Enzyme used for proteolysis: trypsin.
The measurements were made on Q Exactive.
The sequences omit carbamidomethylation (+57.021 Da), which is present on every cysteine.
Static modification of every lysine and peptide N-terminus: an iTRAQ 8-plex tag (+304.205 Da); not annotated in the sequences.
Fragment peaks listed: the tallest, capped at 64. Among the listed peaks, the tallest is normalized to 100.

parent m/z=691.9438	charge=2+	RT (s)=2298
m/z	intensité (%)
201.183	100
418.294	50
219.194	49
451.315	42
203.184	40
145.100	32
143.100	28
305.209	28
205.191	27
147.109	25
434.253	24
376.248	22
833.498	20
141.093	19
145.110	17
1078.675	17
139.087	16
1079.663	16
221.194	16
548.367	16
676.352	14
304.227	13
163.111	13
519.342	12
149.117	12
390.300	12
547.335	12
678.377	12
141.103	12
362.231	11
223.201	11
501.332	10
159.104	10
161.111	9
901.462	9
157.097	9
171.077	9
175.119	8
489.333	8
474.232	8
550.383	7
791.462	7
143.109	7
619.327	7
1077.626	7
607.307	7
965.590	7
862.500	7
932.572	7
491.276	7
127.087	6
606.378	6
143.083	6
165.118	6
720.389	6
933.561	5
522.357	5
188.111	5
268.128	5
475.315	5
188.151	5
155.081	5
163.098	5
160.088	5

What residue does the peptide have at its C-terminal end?
Lysine [K].

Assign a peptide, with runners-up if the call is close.
LTSLNVK (confidence 0.95)

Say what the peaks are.
whole tag at 305.209 | a1 at 390.300 | b1 at 418.294 | y1 at 451.315 | b2-H2O at 501.332 | b2 at 519.342 | y2 at 550.383 | b3 at 606.378 | b5 at 833.498 | b6 at 932.572 | y6 at 965.590

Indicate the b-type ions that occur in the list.
b1, b2, b3, b5 and b6.

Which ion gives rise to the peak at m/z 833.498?
What appears at m/z 833.498 is b5, namely the first 5 residues (LTSLN), charge 1+.

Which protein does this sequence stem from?
Polypyrimidine tract-binding protein 3 (PTBP3, O95758), residues 258 to 264; it is shared, with other genes numbering 2.

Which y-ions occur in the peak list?
y1, y2 and y6.